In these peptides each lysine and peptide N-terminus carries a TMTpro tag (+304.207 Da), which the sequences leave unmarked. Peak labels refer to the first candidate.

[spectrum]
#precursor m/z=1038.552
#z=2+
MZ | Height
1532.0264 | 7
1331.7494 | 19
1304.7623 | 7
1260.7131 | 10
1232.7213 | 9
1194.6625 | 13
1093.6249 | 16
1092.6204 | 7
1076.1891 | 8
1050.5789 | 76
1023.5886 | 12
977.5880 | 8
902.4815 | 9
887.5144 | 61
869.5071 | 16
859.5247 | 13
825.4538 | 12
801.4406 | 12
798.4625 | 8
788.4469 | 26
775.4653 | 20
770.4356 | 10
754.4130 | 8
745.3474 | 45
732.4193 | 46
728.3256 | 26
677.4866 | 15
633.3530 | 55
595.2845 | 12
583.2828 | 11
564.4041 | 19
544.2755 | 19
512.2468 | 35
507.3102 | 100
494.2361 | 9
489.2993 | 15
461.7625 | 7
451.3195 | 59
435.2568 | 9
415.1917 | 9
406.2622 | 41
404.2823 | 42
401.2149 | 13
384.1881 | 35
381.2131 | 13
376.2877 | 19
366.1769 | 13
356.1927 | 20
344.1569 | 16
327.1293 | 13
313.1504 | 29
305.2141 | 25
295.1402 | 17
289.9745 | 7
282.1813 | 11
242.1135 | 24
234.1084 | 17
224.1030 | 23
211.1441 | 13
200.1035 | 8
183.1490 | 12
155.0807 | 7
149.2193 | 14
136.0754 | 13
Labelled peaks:
234.1084,y2
745.3474,y8
406.2622,b1
507.3102,b2
788.4469,b5
887.5144,b6
1050.5789,b7
1260.7131,b9
1331.7494,b10
344.1569,y3-H2O
415.1917,y4-H2O
728.3256,y8-NH3
489.2993,b2-H2O
770.4356,b5-H2O
869.5071,b6-H2O
859.5247,a6
1232.7213,a9
224.1030,internal PGS-H2O
242.1135,internal PGS
282.1813,internal PLA
313.1504,internal APGS
381.2131,internal PPSV
384.1881,internal PGSAA
512.2468,internal PGSAAQ
544.2755,internal PPSVY
136.0754,Y immonium
305.2141,whole tag
Candidate peptides: {"TTPPSVYPLAPGSAAQTN": "90%"}
Formula: C86[13C]7H147N21[15N]2O30 | Share of listed intensity explained: 56% | Backbone bonds with an ion: 8 of 17 | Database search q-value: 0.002 | Precursor neutral mass: 2075.089 Da | Order not shown by the fragments: P3-S5, P8-L9, P11-Q16, T17-N18

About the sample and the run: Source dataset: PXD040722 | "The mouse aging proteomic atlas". The specimen is from Mus musculus. Sample details: strain: C57BL/6J; genotype: wild type; mixed in run: ages 6, 15, 24 and 30 months. The protease here was trypsin. Instrument: Orbitrap Fusion Lumos.